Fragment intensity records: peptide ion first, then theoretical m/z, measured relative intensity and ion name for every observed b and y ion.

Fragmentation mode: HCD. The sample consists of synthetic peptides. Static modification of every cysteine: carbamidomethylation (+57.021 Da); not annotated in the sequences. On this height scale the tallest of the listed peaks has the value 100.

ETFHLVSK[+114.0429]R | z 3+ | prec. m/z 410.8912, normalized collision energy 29
BEGIN PEAKS
175.119 / 37 y1
231.098 / 2 b2
252.648 / 3 y3++
417.257 / 14 y2
427.254 / 41 y6++
500.788 / 16 y7++
504.289 / 100 y3
515.225 / 6 b4
551.312 / 10 y8++
603.357 / 38 y4
628.309 / 3 b5
716.441 / 37 y5
853.500 / 3 y6
END PEAKS

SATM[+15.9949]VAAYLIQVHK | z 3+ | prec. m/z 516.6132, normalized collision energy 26
BEGIN PEAKS
147.113 / 25 y1
159.076 / 56 b2
256.153 / 4 y4++
260.124 / 14 b3
284.172 / 21 y2
312.695 / 15 y5++
369.237 / 18 y6++
383.240 / 25 y3
450.769 / 5 y7++
486.287 / 15 y8++
506.228 / 14 b5
521.806 / 48 y9++
571.340 / 79 y10++
624.383 / 91 y5
644.858 / 44 y11++
695.382 / 100 y12++
737.467 / 49 y6
811.365 / 11 b8
900.530 / 39 y7
924.450 / 5 b9
971.567 / 34 y8
1042.604 / 29 y9
1141.673 / 21 y10
END PEAKS

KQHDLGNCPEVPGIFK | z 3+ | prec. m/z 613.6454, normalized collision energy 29
BEGIN PEAKS
147.113 / 12 y1
257.161 / 2 b2
281.173 / 4 y5++
294.181 / 19 y2
311.669 / 2 b5++
340.180 / 3 b6++
394.220 / 6 b3
395.229 / 1 y7++
397.201 / 23 b7++
407.265 / 2 y3
443.755 / 44 y8++
464.287 / 3 y4
477.217 / 45 b8++
509.247 / 11 b4
523.771 / 14 y9++
525.743 / 5 b9++
561.340 / 98 y5
590.264 / 20 b10++
622.331 / 11 b5
639.798 / 9 b11++
660.408 / 25 y6
679.352 / 9 b6
716.836 / 2 b13++
773.378 / 2 b14++
789.451 / 19 y7
791.888 / 4 y14++
793.395 / 26 b7
846.912 / 1 b15++
886.503 / 100 y8
953.426 / 16 b8
1046.534 / 5 y9
1179.521 / 1 b10
1278.590 / 2 b11
END PEAKS

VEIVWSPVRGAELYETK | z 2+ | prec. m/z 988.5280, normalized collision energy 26
BEGIN PEAKS
147.113 / 20 y1
229.118 / 60 b2
248.160 / 100 y2
342.202 / 60 b3
377.203 / 20 y3
441.271 / 40 b4
540.266 / 20 y4
768.396 / 40 y13++
817.930 / 40 y14++
874.473 / 60 y15++
1262.674 / 40 y11
1323.706 / 40 b12
1349.706 / 60 y12
1436.790 / 40 b13
1535.785 / 40 y13
1599.853 / 40 b14
1728.896 / 60 b15
END PEAKS

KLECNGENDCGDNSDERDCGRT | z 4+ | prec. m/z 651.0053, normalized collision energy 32
BEGIN PEAKS
242.186 / 6 b2
333.188 / 1 y3
351.666 / 4 b6++
371.229 / 14 b3
382.677 / 3 y6++
447.198 / 32 y7++
493.219 / 10 y4
504.712 / 6 y8++
514.528 / 7 y13+++
530.722 / 6 b9++
531.260 / 7 b4
548.228 / 11 y9++
552.871 / 1 y14+++
590.885 / 2 y15+++
605.249 / 40 y10++
608.246 / 2 y5
645.302 / 7 b5
662.763 / 23 y11++
691.273 / 100 y12++
696.761 / 1 b12++
702.324 / 9 b6
771.289 / 43 y13++
828.802 / 23 y14++
831.367 / 14 b7
885.824 / 20 y15++
893.389 / 1 y7
945.409 / 4 b8
978.856 / 1 y17++
1060.436 / 6 b9
END PEAKS

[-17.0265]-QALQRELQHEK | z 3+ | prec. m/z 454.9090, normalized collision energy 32
BEGIN PEAKS
147.113 / 47 y1
183.076 / 20 b2
207.111 / 7 y3++
276.155 / 31 y2
290.664 / 15 b5++
296.160 / 18 b3
413.214 / 40 y3
424.219 / 6 b4
470.254 / 58 y7++
534.283 / 100 y8++
541.273 / 21 y4
544.286 / 11 b9++
580.320 / 27 b5
590.825 / 53 y9++
654.357 / 11 y5
709.363 / 40 b6
822.447 / 13 b7
950.505 / 19 b8
END PEAKS

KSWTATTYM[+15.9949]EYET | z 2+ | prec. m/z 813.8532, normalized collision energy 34
BEGIN PEAKS
120.066 / 68 y1
216.134 / 21 b2
249.108 / 11 y2
402.214 / 21 b3
470.232 / 11 b8++
503.261 / 26 b4
543.750 / 21 b9++
574.298 / 53 b5
675.346 / 42 b6
776.394 / 68 b7
939.457 / 100 b8
1086.492 / 32 b9
1215.535 / 74 b10
END PEAKS

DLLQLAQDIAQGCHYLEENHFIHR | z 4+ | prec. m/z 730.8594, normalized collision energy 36
BEGIN PEAKS
175.119 / 38 y1
229.118 / 100 b2
312.178 / 20 y2
342.202 / 31 b3
355.198 / 4 y5++
412.220 / 2 y6++
425.262 / 20 y3
470.261 / 12 b4
572.330 / 29 y4
583.345 / 3 b5
597.804 / 3 y9++
637.629 / 6 y15+++
679.336 / 5 y10++
709.389 / 13 y5
713.666 / 2 y17+++
747.865 / 20 y11++
823.432 / 17 y6
827.881 / 3 y12++
856.392 / 35 y13++
920.421 / 9 y14++
952.475 / 20 y7
955.939 / 53 y15++
1012.481 / 19 y16++
1069.995 / 30 y17++
1081.517 / 22 y8
1134.024 / 5 y18++
1169.543 / 9 y19++
1194.601 / 29 y9
1357.665 / 22 y10
1494.724 / 3 y11
END PEAKS

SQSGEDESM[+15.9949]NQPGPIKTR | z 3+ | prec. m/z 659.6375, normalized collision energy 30
BEGIN PEAKS
175.119 / 13 y1
216.098 / 100 b2
276.167 / 24 y2
303.130 / 17 b3
489.194 / 5 b5
579.308 / 6 y10++
604.221 / 4 b6
622.824 / 5 y11++
687.346 / 5 y12++
733.263 / 8 b7
744.859 / 12 y13++
820.296 / 7 b8
837.891 / 16 y15++
881.407 / 59 y16++
967.331 / 6 b9
1010.574 / 26 y9
1244.642 / 6 y11
END PEAKS

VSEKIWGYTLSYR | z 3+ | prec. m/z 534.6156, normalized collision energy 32
BEGIN PEAKS
175.119 / 17 y1
187.108 / 17 b2
269.653 / 4 y4++
316.150 / 1 b3
320.177 / 4 y5++
338.182 / 12 y2
400.719 / 2 b7++
425.214 / 100 y3
444.245 / 4 b4
482.250 / 2 b8++
523.259 / 1 y8++
532.774 / 2 b9++
538.298 / 89 y4
557.329 / 12 b5
639.346 / 98 y5
643.848 / 16 y10++
708.370 / 7 y11++
751.886 / 27 y12++
800.430 / 30 b7
802.409 / 20 y6
859.431 / 59 y7
963.493 / 11 b8
1045.510 / 76 y8
1064.541 / 4 b9
1158.594 / 27 y9
1286.689 / 2 y10
END PEAKS

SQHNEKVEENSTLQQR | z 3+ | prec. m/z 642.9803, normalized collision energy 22
BEGIN PEAKS
175.119 / 9 y1
216.098 / 44 b2
303.178 / 16 y2
353.157 / 24 b3
412.206 / 13 b7++
423.725 / 7 y7++
431.236 / 33 y3
467.200 / 7 b4
476.728 / 27 b8++
488.246 / 4 y8++
541.249 / 47 b9++
544.320 / 38 y4
552.768 / 4 y9++
596.242 / 7 b5
598.271 / 38 b10++
602.302 / 7 y10++
641.787 / 42 b11++
645.368 / 40 y5
666.349 / 7 y11++
692.310 / 24 b12++
724.337 / 7 b6
730.871 / 11 y12++
732.400 / 27 y6
748.852 / 18 b13++
787.892 / 44 y13++
812.882 / 11 b14++
823.406 / 4 b7
846.443 / 22 y7
856.422 / 100 y14++
876.911 / 7 b15++
952.448 / 4 b8
975.485 / 11 y8
1081.491 / 4 b9
1104.528 / 4 y9
END PEAKS